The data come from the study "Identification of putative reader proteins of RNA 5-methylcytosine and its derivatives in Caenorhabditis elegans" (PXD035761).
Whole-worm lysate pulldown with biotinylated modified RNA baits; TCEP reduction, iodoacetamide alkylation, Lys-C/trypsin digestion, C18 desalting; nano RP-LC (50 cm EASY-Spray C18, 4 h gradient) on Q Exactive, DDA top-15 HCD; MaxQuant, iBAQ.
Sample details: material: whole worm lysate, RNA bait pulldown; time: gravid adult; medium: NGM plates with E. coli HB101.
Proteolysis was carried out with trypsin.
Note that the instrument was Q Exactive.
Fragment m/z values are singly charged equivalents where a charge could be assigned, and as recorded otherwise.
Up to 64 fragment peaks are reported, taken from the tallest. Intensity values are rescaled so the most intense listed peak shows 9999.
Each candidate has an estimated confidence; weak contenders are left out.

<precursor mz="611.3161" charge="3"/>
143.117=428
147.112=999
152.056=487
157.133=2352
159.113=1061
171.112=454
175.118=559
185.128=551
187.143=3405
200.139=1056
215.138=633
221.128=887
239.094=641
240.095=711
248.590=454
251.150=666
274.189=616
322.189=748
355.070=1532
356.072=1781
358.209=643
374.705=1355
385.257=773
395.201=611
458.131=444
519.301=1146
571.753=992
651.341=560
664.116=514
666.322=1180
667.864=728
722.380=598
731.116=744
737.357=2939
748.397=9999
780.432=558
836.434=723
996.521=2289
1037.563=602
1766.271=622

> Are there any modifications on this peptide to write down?
None to report.

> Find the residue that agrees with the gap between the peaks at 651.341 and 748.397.
Gap of 97.056 observed, consistent with residue mass 97.053 for proline (P).

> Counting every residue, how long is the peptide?
The peptide is 16 residues long.

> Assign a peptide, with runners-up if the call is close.
1. LHATNEAVTFPTEVFR - 99%

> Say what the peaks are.
143.117 AV-CO internal | 171.112 AV internal | 175.118 y1 | 251.150 b2 | 322.189 b3 | 374.705 y6²⁺ | 651.341 y5 | 666.322 b6 | 737.357 b7 | 748.397 y6 | 836.434 b8 | 996.521 y8

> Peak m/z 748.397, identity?
The ion at m/z 748.397 is y6, corresponding to the last 6 residues (PTEVFR), charge 1+.

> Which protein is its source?
Major sperm protein (CELE_T23F11.2, Q22694), residues 39 to 54.

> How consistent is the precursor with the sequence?
Theoretical m/z = 611.3161, thus error = 0.0 ppm.